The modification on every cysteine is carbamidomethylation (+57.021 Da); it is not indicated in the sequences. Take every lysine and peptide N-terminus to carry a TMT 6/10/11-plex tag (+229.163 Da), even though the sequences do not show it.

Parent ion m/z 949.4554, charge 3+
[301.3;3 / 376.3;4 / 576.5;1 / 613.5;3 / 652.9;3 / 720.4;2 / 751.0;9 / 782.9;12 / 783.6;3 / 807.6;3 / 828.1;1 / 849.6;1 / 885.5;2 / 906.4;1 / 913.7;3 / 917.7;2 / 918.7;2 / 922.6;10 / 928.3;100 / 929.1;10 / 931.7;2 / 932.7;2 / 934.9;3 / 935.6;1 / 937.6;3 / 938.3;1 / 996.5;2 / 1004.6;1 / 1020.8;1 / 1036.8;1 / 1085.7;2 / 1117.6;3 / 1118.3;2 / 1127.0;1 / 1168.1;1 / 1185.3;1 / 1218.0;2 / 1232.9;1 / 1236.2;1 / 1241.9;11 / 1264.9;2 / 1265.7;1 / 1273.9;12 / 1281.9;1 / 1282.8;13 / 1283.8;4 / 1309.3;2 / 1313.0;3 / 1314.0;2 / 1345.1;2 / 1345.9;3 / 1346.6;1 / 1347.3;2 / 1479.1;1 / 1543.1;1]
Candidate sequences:
1. APNTPASGANGDGSM(ox)SQTQSGSTVK, carrying a sodium ion in place of a proton (+21.982 Da) at an undetermined site, 40%
Precursor neutral mass: 2845.344 Da
Peak identities:
ion	m/z
y1	376.3
y5	720.4
y6	807.6
y21^2+	1117.6
y24^2+	1273.9
b1	301.3
b4	613.5
b12^2+	652.9
y24-H2O^2+	1264.9

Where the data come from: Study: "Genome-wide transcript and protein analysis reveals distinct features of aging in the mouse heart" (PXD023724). This sample is of Mus musculus origin. Peptides were produced with trypsin as the protease. Spectra from Orbitrap Fusion, fragmentation method CID. Fragment m/z values are accurate only to about 0.5.